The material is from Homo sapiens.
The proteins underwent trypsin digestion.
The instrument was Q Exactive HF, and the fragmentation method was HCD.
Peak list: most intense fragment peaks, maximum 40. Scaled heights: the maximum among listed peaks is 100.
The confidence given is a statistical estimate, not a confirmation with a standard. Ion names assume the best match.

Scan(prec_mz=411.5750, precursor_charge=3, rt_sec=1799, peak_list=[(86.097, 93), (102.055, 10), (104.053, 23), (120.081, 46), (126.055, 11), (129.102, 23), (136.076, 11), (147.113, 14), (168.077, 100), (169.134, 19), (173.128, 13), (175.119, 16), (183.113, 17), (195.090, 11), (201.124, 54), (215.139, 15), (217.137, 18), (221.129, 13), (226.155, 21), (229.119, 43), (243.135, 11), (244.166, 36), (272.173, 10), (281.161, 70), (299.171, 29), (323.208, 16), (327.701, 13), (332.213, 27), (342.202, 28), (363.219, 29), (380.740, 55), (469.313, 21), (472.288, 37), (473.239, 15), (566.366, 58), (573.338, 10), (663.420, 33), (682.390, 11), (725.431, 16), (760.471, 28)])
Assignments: 147.11 [y(1)] | 244.17 [y(2)] | 469.31 [y(4)] | 566.37 [y(5)] | 663.42 [y(6)] | 332.21 [y(6) 2+] | 760.47 [y(7)] | 380.74 [y(7) 2+] | 229.12 [b(2)] | 342.20 [b(3)] | 473.24 [b(4)] | 129.10 [y(1)-H2O] | 226.16 [y(2)-H2O] | 201.12 [a(2)] | 215.14 [int(EI-CO)] | 243.14 [int(EI)] | 323.21 [int(PPK)] | 86.10 [imm L/I] | 102.06 [imm E] | 104.05 [imm M]
Candidate: VEIMPPPPKPK [very high, 99%]
Calculated mass: 1231.6999 Da | Error: +2.7 ppm | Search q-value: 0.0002 | Species: Homo sapiens | Neutral mass: 1231.703 Da